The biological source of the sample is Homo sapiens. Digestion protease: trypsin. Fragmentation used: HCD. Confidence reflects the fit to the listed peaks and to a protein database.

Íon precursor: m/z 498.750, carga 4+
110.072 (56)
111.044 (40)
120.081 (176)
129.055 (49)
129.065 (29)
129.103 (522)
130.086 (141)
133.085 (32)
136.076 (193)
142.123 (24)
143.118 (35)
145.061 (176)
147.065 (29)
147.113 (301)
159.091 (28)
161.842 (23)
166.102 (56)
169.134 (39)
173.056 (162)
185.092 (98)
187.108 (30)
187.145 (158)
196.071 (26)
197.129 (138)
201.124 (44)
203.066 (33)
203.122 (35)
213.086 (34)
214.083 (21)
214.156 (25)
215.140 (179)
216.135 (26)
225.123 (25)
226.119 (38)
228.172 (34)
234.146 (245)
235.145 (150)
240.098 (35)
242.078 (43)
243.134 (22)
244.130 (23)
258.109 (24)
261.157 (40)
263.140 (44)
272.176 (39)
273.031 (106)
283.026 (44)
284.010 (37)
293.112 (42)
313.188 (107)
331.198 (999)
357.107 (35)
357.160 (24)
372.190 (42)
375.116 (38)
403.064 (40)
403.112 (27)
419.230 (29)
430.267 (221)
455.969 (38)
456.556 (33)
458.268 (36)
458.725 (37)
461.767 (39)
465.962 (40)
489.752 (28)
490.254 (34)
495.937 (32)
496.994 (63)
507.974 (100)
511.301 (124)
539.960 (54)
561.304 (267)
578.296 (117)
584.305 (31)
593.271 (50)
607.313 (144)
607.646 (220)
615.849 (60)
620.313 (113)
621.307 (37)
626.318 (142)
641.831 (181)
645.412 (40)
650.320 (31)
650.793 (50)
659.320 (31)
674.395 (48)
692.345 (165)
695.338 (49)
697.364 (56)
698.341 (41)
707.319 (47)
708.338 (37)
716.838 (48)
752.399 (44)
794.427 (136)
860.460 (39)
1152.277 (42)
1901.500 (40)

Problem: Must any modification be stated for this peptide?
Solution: Yes - deamidation on N1.

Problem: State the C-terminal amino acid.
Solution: Residue: lysine (K).

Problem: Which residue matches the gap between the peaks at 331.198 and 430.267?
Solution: Delta = 99.069; match: valine (V) (residue mass 99.068).

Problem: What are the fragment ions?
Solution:
mz,ion
147.11,y1 +K
234.15,y2 +S
331.20,y3 +P
166.10,y3++
430.27,y4 +V
561.30,y5 +M
674.40,y6 +L
539.96,y14+++
578.30,y15+++ +D
607.31,y16+++ +S
626.32,y17+++ +G
173.06,b2 +N(+0.98)G
375.12,b4 +SD
129.10,y1-H2O
130.09,y1-NH3
216.14,y2-H2O
313.19,y3-H2O
242.08,b3-H2O
357.11,b4-H2O
650.79,b12-H2O++
145.06,a2
169.13,int VP-CO
185.09,int PS
187.15,int TL-CO
197.13,int VP
203.07,int SD
215.14,int TL
228.17,int KV
244.13,int DK
372.19,int QDK
607.65,y16+++ isotope

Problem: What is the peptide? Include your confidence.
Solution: N(+0.98)GSDDQDKKVETLMVPSK (prob. 0.85); or none of these (prob. 0.15)

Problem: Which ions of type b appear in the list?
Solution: b2 and b4.